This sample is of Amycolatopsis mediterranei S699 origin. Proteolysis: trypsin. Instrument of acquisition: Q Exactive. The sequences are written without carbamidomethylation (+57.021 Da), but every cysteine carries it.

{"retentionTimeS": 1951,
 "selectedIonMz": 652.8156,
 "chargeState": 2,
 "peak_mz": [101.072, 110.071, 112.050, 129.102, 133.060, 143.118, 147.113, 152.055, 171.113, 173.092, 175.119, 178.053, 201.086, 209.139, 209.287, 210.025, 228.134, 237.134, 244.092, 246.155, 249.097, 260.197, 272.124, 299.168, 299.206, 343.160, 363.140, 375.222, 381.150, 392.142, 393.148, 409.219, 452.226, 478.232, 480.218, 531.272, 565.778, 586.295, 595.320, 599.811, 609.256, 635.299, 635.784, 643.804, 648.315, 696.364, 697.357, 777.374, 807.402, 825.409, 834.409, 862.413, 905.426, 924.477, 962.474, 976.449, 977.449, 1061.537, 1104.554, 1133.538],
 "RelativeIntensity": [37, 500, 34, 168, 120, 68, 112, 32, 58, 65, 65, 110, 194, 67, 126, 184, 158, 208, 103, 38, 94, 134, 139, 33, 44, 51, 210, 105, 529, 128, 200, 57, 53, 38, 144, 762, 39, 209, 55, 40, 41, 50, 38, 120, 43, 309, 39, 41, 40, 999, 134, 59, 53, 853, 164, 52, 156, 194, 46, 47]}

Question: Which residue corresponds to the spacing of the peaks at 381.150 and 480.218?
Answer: Gap 99.068: valine (V), residue mass 99.068.

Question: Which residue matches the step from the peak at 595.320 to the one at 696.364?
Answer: Between the peaks lies a gap of 101.044, matching threonine (T), for which the residue mass is 101.048.

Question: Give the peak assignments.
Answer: {"y1": 175.119, "y2": 246.155, "y3": 409.219, "y5": 595.320, "y6": 696.364, "y7": 825.409, "y8": 924.477, "y9": 1061.537, "y9++": 531.272, "b2": 244.092, "b3": 381.150, "b4": 480.218, "b5": 609.256, "y7-H2O": 807.402, "y10-H2O++": 586.295, "b3-H2O": 363.140, "a4": 452.226, "precursor-H2O++": 643.804, "int HV-CO": 209.139, "int HV": 237.134, "Q immonium": 101.072, "H immonium": 110.071}

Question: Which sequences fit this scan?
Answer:
- DQHVETSVYAR (99%)

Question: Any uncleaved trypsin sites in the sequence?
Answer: Missed sites: 0.

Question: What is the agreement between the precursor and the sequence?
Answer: The mass error is +0.7 ppm, as the calculated m/z is 652.8151.